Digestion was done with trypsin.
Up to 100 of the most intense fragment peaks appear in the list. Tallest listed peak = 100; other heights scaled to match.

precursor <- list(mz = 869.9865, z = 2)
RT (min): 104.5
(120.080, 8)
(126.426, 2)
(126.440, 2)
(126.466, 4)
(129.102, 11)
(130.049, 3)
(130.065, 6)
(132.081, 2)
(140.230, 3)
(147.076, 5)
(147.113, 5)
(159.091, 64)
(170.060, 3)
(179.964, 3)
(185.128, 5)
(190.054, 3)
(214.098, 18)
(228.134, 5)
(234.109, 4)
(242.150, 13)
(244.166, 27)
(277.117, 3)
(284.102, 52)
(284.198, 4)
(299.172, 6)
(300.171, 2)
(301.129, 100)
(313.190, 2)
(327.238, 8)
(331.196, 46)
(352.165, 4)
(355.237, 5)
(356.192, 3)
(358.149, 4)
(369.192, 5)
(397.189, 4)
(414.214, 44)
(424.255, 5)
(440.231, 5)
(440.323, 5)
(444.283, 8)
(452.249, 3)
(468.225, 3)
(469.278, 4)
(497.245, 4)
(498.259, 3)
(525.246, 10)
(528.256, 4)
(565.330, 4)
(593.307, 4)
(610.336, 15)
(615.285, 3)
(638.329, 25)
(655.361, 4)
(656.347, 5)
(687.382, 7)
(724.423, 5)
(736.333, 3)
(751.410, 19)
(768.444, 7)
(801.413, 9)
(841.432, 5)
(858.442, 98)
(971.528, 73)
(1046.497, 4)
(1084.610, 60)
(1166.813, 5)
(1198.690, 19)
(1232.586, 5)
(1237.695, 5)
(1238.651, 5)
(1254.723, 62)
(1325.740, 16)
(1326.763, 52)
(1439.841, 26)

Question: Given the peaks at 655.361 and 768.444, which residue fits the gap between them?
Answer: For a gap of 113.083, the match is leucine or isoleucine (L/I), with residue mass 113.084.

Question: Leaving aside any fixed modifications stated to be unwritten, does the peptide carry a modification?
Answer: Negative.

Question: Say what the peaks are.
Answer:
ion	m/z
y1-H2O	129.102
y1	147.113
imm(W)	159.091
internal-LA	185.128
internal-NL	228.134
internal-LAG	242.150
y2	244.166
b2-NH3	284.102
internal-GLL	284.198
internal-NLA	299.172
internal-WI	300.171
b2	301.129
y3-H2O	313.190
y3	331.196
internal-NLAG	356.192
internal-NGW	358.149
b3-NH3	397.189
b3	414.214
y4	444.283
b4-NH3	468.225
b5-NH3	525.246
b6-NH3	638.329
b6	655.361
y6	687.382
b7-NH3	751.410
b7	768.444
y7	801.413
y8-NH3	841.432
y8	858.442
y9	971.528
y10	1084.610
y12-NH3	1237.695
y12	1254.723
y13	1325.740

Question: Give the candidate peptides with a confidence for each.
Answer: {"WNLAGLLIGNGWISPK": "99%"}

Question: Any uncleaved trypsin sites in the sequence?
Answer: There are none.